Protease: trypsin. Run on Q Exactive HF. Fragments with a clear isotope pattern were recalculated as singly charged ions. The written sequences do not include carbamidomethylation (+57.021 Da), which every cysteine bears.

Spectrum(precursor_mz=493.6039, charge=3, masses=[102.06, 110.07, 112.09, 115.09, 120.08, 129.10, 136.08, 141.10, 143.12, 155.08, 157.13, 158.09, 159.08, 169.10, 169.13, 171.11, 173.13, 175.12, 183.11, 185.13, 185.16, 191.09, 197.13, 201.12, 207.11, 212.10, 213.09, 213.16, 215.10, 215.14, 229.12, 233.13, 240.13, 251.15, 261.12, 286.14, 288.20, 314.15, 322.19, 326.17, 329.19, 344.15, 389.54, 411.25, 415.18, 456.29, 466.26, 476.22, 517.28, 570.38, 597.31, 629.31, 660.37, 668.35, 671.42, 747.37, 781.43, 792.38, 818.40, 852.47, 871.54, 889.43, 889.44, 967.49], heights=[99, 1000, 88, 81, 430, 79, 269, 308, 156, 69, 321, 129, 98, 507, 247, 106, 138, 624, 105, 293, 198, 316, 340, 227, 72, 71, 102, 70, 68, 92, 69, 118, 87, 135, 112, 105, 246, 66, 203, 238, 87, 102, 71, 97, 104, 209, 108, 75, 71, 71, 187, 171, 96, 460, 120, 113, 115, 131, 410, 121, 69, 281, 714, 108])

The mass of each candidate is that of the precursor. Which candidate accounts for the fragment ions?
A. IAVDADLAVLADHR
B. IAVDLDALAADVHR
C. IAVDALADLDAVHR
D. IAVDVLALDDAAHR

The peptide is IAVDLDALAADVHR (B). Match counts for b and y ions: 3 for A, 8 for B, 4 for C and 2 for D.

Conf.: very strong, 99%
Fragment ions: 110.07 immonium H | 112.09 immonium R-NH3 | 157.13 a2 | 158.09 y1-NH3 | 175.12 y1 | 185.13 b2 | 286.14 int AVD | 344.15 int DLD | 411.25 y3 | 415.18 int DLDA | 597.31 y5 | 668.35 y6 | 781.43 y7 | 852.47 y8 | 967.49 y9